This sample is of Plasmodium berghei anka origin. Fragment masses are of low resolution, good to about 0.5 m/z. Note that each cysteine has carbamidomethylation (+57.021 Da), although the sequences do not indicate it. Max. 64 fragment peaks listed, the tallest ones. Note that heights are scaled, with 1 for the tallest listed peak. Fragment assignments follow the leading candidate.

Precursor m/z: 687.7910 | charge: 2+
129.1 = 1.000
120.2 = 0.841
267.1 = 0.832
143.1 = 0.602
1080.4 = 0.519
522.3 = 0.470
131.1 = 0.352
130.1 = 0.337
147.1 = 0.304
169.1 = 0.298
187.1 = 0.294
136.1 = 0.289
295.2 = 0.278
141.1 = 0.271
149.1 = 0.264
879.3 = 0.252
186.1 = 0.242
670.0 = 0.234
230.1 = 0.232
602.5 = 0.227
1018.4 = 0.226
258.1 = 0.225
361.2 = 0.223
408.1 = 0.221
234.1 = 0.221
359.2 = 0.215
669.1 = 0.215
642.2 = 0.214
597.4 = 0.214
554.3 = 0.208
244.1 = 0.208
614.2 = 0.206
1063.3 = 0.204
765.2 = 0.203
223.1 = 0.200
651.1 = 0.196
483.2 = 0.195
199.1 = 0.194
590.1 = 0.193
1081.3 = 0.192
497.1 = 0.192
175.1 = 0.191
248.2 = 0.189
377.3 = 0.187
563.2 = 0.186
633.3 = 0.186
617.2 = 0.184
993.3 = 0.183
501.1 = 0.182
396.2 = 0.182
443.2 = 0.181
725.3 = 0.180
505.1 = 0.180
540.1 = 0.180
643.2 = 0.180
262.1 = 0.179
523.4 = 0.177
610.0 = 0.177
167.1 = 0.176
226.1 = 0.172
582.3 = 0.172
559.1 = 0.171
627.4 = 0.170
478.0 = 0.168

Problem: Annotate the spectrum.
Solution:
y1: 147.1
y2: 248.2
y3: 408.1
y4: 522.3
y5: 651.1
y6: 765.2
y7: 879.3
y8: 993.3
y9: 1080.4
b2: 295.2
y1-H2O: 129.1
y2-H2O: 230.1
y5-H2O: 633.3
a2: 267.1
a5: 582.3
y4 iso1: 523.4
y9 iso1: 1081.3

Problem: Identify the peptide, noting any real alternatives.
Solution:
  FFSNNNENCTK, very high

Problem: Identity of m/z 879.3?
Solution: The signal at m/z 879.3 is annotated y7: the last 7 residues (NNENCTK), charge 1+.

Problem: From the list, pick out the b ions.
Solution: b2.

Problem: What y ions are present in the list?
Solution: y1, y2, y3, y4, y5, y6, y7, y8 and y9.